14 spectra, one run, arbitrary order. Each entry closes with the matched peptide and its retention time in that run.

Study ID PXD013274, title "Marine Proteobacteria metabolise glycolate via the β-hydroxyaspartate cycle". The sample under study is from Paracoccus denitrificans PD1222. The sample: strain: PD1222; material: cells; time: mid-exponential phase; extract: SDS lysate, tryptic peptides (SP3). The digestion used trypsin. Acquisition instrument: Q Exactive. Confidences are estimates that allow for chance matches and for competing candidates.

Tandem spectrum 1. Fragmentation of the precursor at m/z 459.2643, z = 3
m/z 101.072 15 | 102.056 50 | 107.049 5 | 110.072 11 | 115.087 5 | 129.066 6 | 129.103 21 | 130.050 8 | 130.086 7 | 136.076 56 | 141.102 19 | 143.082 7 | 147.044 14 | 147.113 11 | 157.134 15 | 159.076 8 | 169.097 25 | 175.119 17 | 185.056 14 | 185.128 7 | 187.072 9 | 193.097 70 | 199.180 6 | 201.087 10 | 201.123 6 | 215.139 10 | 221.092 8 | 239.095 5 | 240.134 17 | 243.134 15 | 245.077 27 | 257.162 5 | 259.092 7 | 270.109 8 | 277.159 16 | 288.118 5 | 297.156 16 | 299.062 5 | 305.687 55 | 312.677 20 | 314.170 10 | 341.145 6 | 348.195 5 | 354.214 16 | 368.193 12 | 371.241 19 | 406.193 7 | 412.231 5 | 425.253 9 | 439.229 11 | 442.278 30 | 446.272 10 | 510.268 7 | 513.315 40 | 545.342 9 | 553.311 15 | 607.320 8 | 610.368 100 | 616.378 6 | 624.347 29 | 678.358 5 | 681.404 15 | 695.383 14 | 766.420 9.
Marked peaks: immonium Q 101.072; int(AA-CO) 115.087; int(AA) 143.082; b3-NH3++ 169.097; y1 175.119; b2-NH3 240.134; b2 257.162; b5++ 277.159; int(QPA) 297.156; y6++ 305.687; b6++ 312.677; b7++ 348.195; b3 354.214; int(PAQA) 368.193; y3 371.241; b4 425.253; int(PAQAA) 439.229; y4 442.278; int(PAQAAA) 510.268; y5 513.315; b5 553.311; b6-NH3 607.320; y6 610.368; b6 624.347; b7-NH3 678.358; y7 681.404; b7 695.383; b8 766.420
Best hit: KQPAQAAAPAAPVR
Reliability: 99%
Elution time: 16.5 minutes

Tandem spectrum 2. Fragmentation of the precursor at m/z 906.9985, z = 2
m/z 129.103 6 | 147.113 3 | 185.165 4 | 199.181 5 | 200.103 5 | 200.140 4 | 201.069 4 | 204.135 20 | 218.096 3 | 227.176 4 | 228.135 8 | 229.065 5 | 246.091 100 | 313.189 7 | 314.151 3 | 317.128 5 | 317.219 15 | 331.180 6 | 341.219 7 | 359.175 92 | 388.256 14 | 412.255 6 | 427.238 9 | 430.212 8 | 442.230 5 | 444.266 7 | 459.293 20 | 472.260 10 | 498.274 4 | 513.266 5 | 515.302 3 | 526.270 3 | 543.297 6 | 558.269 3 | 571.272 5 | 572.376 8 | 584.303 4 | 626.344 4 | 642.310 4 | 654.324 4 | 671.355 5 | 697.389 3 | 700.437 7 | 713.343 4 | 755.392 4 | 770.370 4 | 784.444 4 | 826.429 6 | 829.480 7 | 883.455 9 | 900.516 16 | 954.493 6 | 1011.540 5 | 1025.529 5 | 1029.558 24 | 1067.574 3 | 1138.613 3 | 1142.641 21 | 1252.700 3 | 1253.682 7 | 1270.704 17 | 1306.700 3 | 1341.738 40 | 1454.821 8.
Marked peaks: y1-H2O 129.103; y1 147.113; int(LI-CO) 199.181; int(AQ) 200.103; int(NL-CO) 200.140; y2 204.135; a2 218.096; int(LI) 227.176; int(NL) 228.135; b2-NH3 229.065; b2 246.091; int(IAQ) 313.189; y3 317.219; a3 331.180; int(NLI) 341.219; b3 359.175; y4 388.256; int(NLIA) 412.255; int(AQLE) 442.230; a4 444.266; y5 459.293; b4 472.260; a5 515.302; b5-NH3 526.270; b5 543.297; y6 572.376; b6-NH3 654.324; b6 671.355; y7 700.437; b7 784.444; y8 829.480; y9 900.516; y10-H2O 1011.540; y10 1029.558; y11 1142.641; y12-H2O 1252.700; y12-NH3 1253.682; y12 1270.704; y13 1341.738; y14 1454.821
Best hit: MNLIAQLEAEQIAALGK
Reliability: 99%
Elution time: 118.3 minutes

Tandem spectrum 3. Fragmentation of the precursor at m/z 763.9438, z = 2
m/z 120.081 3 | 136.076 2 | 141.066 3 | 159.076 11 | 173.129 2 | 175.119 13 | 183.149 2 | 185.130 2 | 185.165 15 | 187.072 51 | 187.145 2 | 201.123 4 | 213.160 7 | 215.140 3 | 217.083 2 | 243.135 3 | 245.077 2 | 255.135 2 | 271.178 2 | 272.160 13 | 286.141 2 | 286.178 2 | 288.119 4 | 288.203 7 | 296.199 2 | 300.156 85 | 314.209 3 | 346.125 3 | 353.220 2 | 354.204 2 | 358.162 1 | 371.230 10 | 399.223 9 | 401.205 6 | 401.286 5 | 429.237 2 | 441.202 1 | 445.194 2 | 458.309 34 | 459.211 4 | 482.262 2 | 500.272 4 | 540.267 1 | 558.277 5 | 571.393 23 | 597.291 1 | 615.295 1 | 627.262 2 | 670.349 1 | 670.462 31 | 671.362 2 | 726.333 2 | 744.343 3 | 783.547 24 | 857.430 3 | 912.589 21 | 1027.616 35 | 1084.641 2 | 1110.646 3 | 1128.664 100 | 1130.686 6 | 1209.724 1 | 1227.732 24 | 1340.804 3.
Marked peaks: a2 159.076; int(VT-CO) 173.129; y1 175.119; int(LV-CO) 185.165; b2 187.072; int(VT) 201.123; int(LV) 213.160; int(EL-CO) 215.140; int(TD) 217.083; int(EL) 243.135; int(DE) 245.077; y2-NH3 271.178; a3 272.160; y2 288.203; int(LVT-H2O) 296.199; b3 300.156; int(LVT) 314.209; int(TDE) 346.125; int(DEI) 358.162; a4 371.230; b4 399.223; y3 401.286; int(LVTD) 429.237; int(VTDE) 445.194; y4 458.309; int(TDEI) 459.211; b5-H2O 482.262; b5 500.272; y5 571.393; b6-H2O 597.291; b6 615.295; y6 670.462; b7-H2O 726.333; b7 744.343; y7 783.547; b8 857.430; y8 912.589; y9 1027.616; y10-H2O 1110.646; y10 1128.664; y11-H2O 1209.724; y11 1227.732
Best hit: GELVTDEIVIGLIR
Reliability: 99%
Elution time: 115.7 minutes

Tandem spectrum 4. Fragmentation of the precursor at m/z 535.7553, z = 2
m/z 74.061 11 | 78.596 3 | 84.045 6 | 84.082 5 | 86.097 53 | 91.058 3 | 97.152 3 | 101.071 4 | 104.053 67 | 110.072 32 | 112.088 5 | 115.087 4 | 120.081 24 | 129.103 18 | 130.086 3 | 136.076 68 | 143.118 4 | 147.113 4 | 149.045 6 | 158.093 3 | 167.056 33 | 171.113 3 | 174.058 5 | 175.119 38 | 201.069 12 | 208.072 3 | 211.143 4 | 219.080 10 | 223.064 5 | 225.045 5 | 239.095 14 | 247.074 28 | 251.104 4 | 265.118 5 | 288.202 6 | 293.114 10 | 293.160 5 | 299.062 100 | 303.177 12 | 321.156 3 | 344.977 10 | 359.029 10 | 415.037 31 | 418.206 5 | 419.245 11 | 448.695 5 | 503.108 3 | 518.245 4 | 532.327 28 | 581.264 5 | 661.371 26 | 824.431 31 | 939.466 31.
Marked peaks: immonium E-H2O 84.045; immonium L/I 86.097; immonium M 104.053; immonium R-NH3 112.088; immonium Y 136.076; y1-NH3 158.093; y1 175.119; a2 219.080; b2 247.074; int(YE-CO) 265.118; y2 288.202; int(YE) 293.114; y3 419.245; y4 532.327; y5 661.371; y6 824.431; y7 939.466
Best hit: MDYELMIR
Reliability: 99%
Elution time: 69.2 minutes

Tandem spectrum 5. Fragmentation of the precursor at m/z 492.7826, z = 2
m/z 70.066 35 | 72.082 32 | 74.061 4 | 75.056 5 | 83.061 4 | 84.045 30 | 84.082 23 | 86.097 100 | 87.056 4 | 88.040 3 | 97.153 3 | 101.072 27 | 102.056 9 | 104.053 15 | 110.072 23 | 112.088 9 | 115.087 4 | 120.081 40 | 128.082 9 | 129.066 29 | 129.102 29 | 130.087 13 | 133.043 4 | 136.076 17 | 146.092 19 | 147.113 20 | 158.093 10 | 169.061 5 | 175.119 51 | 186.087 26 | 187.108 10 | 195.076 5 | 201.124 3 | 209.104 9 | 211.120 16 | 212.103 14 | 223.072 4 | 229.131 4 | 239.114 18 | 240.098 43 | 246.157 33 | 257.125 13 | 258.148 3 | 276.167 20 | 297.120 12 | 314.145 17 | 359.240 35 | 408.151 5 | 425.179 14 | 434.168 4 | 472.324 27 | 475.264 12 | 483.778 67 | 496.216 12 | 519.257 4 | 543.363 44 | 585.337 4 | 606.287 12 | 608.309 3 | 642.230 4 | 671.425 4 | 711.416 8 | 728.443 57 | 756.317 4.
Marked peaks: immonium Q-NH3 84.045; immonium L/I 86.097; a1 101.072; immonium R-NH3 112.088; y1-NH3 158.093; y1 175.119; int(QG) 186.087; a2 229.131; b2-H2O 239.114; b2-NH3 240.098; y2 246.157; b2 257.125; b3-NH3 297.120; b3 314.145; y3 359.240; b4-NH3 425.179; y4 472.324; precursor-H2O++ 483.778; b5-NH3 496.216; y5 543.363; b6-H2O 608.309; y6 671.425; y7-NH3 711.416; y7 728.443
Best hit: QQGQALLAR
Reliability: 99%
Elution time: 23.8 minutes

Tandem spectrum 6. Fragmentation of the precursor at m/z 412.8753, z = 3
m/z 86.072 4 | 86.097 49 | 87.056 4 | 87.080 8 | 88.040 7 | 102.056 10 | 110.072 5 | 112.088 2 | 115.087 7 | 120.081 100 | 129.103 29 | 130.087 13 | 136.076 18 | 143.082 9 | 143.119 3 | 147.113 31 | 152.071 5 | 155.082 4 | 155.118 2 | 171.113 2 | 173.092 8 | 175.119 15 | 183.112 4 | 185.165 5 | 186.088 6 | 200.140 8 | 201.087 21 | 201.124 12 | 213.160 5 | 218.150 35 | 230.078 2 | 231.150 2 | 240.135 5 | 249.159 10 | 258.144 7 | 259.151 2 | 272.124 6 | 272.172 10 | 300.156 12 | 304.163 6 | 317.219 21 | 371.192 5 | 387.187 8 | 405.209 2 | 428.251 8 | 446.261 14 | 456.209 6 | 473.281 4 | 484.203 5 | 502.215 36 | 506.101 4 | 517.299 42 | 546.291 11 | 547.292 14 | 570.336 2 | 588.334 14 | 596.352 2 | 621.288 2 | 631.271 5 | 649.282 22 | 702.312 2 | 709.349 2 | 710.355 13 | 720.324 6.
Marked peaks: immonium D 88.040; immonium E 102.056; int(AA-CO) 115.087; immonium F 120.081; y1-H2O 129.103; y1-NH3 130.087; int(AA) 143.082; int(VA-CO) 143.119; y1 147.113; int(VA) 171.113; int(AE-CO) 173.092; y2-H2O 200.140; int(AE) 201.087; y2-NH3 201.124; y2 218.150; b2-H2O 240.135; b2 258.144; y5++ 259.151; int(AAE) 272.124; int(AEV) 300.156; y3 317.219; int(AAEV) 371.192; b3 387.187; y4-H2O 428.251; y4 446.261; b4-H2O 484.203; b4 502.215; y5 517.299; y6 588.334; a5 621.288; b5-H2O 631.271; b5 649.282; b6-H2O 702.312; b6 720.324
Best hit: KEEDFAAEVAK
Reliability: 99%
Elution time: 26.9 minutes

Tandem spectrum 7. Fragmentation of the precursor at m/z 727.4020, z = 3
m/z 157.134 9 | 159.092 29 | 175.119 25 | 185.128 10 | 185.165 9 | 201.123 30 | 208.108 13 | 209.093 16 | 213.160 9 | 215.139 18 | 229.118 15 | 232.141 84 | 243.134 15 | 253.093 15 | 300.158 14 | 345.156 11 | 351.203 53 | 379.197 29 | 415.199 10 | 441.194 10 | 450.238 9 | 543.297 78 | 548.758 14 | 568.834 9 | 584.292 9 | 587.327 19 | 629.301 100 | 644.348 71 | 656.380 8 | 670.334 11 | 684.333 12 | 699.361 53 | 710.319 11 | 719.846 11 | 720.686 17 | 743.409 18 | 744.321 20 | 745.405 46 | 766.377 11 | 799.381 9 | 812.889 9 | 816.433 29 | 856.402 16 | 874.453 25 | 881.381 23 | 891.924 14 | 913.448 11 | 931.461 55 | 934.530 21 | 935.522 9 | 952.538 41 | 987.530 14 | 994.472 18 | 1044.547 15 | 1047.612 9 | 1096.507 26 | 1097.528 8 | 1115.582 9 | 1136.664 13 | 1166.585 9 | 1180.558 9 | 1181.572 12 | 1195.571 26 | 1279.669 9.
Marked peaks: y1 175.119; a2 215.139; b2 243.134; int(ALD) 300.158; b10++ 568.834; y5 587.327; y6 644.348; y8 816.433; y9-H2O 913.448; y9 931.461; b8-H2O 934.530; b8 952.538; y10 1044.547; b9-H2O 1047.612; y11 1115.582; b10 1136.664
Best hit: EIEKPLLEIALDATGGNQLR
Reliability: 99%
Elution time: 106.0 minutes

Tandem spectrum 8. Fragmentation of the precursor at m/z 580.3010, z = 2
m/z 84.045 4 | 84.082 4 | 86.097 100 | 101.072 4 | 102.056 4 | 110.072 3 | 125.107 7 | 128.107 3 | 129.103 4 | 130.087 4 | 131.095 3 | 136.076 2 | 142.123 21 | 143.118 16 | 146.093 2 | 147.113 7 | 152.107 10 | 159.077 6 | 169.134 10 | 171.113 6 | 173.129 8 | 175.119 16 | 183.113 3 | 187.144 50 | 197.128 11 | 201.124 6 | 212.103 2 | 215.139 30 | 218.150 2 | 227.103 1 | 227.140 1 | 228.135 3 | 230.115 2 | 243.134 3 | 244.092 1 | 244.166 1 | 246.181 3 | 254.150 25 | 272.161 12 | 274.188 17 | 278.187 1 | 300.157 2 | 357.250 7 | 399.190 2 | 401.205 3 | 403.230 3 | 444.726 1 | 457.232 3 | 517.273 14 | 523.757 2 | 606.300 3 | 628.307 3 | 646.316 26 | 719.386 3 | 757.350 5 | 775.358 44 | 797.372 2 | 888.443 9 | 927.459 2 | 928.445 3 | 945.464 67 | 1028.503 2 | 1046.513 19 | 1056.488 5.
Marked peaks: immonium E-H2O 84.045; immonium L/I 86.097; immonium E 102.056; int(GL-CO) 143.118; int(TG) 159.077; int(GL) 171.113; y1 175.119; a2 187.144; b2-H2O 197.128; b2 215.139; int(LE) 243.134; int(EN) 244.092; a3 244.166; b3-H2O 254.150; b3 272.161; y2 274.188; int(GLE) 300.157; int(TGLE) 401.205; y3 403.230; y7++ 444.726; y4 517.273; y9++ 523.757; y5-H2O 628.307; y5 646.316; y6-H2O 757.350; y6 775.358; y7 888.443; y8-H2O 927.459; y8-NH3 928.445; y8 945.464; y9-H2O 1028.503; y9 1046.513
Best hit: LTGLEENEVR
Reliability: 99%
Further peaks fit a co-eluting peptide: YRHPENPEITWSGR/3 at m/z 581.28, with b3 457.232; y5 606.300; y6 719.386; b6 797.372
Elution time: 32.0 minutes

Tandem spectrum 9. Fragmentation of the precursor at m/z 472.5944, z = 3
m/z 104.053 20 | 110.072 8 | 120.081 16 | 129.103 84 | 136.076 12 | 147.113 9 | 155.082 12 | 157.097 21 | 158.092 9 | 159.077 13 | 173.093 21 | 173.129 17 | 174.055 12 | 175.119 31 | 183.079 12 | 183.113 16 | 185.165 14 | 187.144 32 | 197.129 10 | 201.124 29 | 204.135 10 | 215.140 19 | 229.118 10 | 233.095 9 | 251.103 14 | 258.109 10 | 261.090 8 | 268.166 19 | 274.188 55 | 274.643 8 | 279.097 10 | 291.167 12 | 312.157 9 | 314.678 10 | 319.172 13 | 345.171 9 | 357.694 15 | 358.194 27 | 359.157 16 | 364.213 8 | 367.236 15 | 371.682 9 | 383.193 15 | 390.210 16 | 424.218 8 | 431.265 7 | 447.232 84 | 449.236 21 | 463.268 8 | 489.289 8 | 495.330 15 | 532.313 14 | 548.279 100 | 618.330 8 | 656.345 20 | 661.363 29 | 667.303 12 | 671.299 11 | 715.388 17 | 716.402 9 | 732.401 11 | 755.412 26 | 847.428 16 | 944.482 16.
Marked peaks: immonium M 104.053; y1-NH3 158.092; y1 175.119; a2 233.095; b2 261.090; int(PGI) 268.166; y6++ 274.643; y3 319.172; int(PGIV) 367.236; y4 390.210; y5 447.232; y6 548.279; b6 656.345; y7 661.363; b7 755.412
Best hit: MEKPGIVITGASGR
Reliability: 99%
Elution time: 36.7 minutes

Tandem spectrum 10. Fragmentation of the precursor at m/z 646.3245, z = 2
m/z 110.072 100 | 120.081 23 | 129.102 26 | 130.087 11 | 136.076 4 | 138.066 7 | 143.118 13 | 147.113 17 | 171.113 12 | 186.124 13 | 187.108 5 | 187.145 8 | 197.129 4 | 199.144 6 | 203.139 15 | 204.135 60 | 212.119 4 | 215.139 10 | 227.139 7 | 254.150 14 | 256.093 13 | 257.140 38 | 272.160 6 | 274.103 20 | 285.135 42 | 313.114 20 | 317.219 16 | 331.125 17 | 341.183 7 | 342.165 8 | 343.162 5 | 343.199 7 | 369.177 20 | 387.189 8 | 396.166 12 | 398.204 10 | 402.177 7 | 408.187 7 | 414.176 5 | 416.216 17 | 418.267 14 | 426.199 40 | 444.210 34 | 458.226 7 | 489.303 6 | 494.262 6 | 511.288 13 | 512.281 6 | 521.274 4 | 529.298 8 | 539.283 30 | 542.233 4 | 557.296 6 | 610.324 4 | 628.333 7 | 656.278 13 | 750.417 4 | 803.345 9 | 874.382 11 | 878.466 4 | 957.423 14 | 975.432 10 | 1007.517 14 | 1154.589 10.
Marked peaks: immonium H 110.072; immonium F 120.081; y1-H2O 129.102; y1-NH3 130.087; int(IG-CO) 143.118; y1 147.113; int(IG) 171.113; y2-H2O 186.124; y2-NH3 187.108; int(TI-CO) 187.145; int(TI-H2O) 197.129; y2 204.135; int(TI) 215.139; int(TIG-H2O) 254.150; a2 257.140; int(TIG) 272.160; b2 285.135; y3 317.219; int(ATIG) 343.199; b3-H2O 396.166; b6++ 402.177; b3 414.176; y4 418.267; y5 489.303; b4 542.233; b5 656.278; y7 750.417; b6 803.345; b7 874.382; y8 878.466; b8-H2O 957.423; b8 975.432; y9 1007.517; y10 1154.589
Best hit: HFEQNFATIGK
Reliability: 99%
Elution time: 38.3 minutes

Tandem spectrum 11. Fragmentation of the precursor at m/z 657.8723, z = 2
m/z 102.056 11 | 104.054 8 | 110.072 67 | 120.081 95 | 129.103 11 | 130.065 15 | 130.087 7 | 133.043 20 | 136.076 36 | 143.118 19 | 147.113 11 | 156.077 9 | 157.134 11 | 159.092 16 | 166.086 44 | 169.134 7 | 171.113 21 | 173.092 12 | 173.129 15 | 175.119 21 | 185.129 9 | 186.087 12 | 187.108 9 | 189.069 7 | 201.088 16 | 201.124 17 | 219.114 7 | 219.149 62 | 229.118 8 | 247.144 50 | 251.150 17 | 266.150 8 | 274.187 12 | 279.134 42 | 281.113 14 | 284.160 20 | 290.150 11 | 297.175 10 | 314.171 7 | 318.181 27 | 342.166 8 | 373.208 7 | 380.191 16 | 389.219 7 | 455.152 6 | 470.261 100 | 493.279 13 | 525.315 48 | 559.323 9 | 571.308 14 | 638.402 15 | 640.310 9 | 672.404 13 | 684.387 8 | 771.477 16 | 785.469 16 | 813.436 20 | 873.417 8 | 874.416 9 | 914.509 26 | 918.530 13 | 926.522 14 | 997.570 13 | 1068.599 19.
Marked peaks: immonium E 102.056; immonium F 120.081; y1-H2O 129.103; y1-NH3 130.087; y1 147.113; a2 219.149; b2 247.144; int(FAA) 290.150; int(ALE) 314.171; b3 318.181; y3 373.208; b4 389.219; y4 470.261; y5 571.308; y6 684.387; y7 813.436; y8 926.522; y10 1068.599
Best hit: VFAALELTPPEK
Reliability: 99%
Elution time: 78.7 minutes

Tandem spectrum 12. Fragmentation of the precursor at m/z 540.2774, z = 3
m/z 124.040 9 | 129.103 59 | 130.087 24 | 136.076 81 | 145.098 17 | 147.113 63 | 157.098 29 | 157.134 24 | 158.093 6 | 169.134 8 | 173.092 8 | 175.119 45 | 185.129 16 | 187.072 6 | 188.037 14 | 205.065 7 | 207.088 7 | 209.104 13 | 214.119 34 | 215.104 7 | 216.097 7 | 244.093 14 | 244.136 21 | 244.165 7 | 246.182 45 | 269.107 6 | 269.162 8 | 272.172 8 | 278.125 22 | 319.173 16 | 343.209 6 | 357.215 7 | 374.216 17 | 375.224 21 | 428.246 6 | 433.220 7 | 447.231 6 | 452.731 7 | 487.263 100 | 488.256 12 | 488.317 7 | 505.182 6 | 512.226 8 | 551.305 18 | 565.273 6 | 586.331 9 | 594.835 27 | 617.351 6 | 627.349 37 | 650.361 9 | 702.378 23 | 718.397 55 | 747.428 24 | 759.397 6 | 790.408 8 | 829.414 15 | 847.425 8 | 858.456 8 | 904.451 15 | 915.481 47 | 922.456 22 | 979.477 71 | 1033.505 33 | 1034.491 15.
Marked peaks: immonium Y 136.076; y1-NH3 158.093; y1 175.119; int(GGE) 244.093; y4++ 244.136; b8++ 452.731; y4 487.263; y5 586.331; b5 627.349; b6 790.408; y8 829.414; b7 847.425; b8 904.451; b9 1033.505
Best hit: RLVEEYGGEVPQSR
Reliability: 99%
Further peaks fit a co-eluting peptide: VGGM(ox)TEIEVK/2 at m/z 539.78, with y1 147.113; b2 157.098; b3 214.119; y2 246.182; y3 375.224; y5 617.351; y6 718.397; y8 922.456; y9 979.477
Elution time: 30.5 minutes

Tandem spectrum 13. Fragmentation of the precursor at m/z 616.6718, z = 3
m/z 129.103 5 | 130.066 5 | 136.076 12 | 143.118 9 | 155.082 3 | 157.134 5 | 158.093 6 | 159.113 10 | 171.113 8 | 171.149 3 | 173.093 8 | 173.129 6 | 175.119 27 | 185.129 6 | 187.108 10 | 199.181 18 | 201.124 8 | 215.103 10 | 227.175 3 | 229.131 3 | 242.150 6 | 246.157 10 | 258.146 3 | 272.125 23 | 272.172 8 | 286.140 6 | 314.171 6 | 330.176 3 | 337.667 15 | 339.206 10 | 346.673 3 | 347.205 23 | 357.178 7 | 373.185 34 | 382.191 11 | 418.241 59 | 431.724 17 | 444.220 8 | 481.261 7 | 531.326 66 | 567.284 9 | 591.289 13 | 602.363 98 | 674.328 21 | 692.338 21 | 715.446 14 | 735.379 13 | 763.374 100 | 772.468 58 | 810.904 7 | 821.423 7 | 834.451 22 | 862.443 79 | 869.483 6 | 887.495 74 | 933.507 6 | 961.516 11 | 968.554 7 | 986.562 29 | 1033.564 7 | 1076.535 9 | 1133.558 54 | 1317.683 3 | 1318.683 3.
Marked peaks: int(AV-CO) 143.118; int(TA-H2O) 155.082; int(LA-CO) 157.134; y1-NH3 158.093; int(AV) 171.113; int(TA) 173.093; y1 175.119; int(LA) 185.129; int(VD-CO) 187.108; int(VD) 215.103; y2-NH3 229.131; int(GLA) 242.150; y2 246.157; int(VDG) 272.125; int(DGL) 286.140; int(VVD) 314.171; y3-NH3 330.176; b6-H2O++ 337.667; b6++ 346.673; y3 347.205; int(DGLA) 357.178; b3 373.185; b7++ 382.191; y4 418.241; b8++ 431.724; b4 444.220; b9++ 481.261; y5 531.326; b11++ 567.284; b5 591.289; y6 602.363; b6-H2O 674.328; b6 692.338; y7 715.446; a7 735.379; b7 763.374; y8 772.468; a8 834.451; b8 862.443; y9-H2O 869.483; y9 887.495; b9 961.516; y10-H2O 968.554; y10 986.562; b10 1076.535; b11 1133.558; b13 1317.683; b13 iso1 1318.683
Best hit: RSEAFTAVVDGLALATAR
Reliability: 99%
Elution time: 99.8 minutes

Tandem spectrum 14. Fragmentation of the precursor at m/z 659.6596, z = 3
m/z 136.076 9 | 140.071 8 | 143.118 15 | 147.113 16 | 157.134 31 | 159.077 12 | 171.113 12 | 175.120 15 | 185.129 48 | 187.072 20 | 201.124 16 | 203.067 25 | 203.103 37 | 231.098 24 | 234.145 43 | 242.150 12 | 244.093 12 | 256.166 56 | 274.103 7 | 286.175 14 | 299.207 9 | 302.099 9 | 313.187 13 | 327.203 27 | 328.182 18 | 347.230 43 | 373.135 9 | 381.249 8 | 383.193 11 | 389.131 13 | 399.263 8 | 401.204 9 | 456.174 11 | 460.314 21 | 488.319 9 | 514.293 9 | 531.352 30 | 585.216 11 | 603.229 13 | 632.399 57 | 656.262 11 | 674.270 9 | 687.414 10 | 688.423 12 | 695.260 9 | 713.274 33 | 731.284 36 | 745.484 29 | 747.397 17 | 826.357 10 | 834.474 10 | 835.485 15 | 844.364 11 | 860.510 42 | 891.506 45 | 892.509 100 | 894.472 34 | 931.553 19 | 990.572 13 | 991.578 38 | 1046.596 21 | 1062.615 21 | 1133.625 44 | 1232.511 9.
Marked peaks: int(GL-CO) 143.118; y1 147.113; int(AI-CO) 157.134; int(EG-CO) 159.077; int(GL) 171.113; int(AI) 185.129; int(EG) 187.072; int(LS) 201.124; int(SD) 203.067; a2 203.103; b2 231.098; y2 234.145; int(AGL) 242.150; int(EGG) 244.093; int(SDA) 274.103; int(LTA) 286.175; int(DAD) 302.099; y3 347.230; int(EGGE) 373.135; int(SDAD) 389.131; int(LTAI) 399.263; int(ADLT) 401.204; b5-H2O 456.174; y4 460.314; y5 531.352; b6-H2O 585.216; b6 603.229; y6 632.399; b7 674.270; b8-H2O 713.274; b8 731.284; y7 745.484; b9-H2O 826.357; b9 844.364; y8 860.510; y9 931.553
Best hit: TEGGEEAGLSDADLTAILSK
Reliability: 99%
Elution time: 92.8 minutes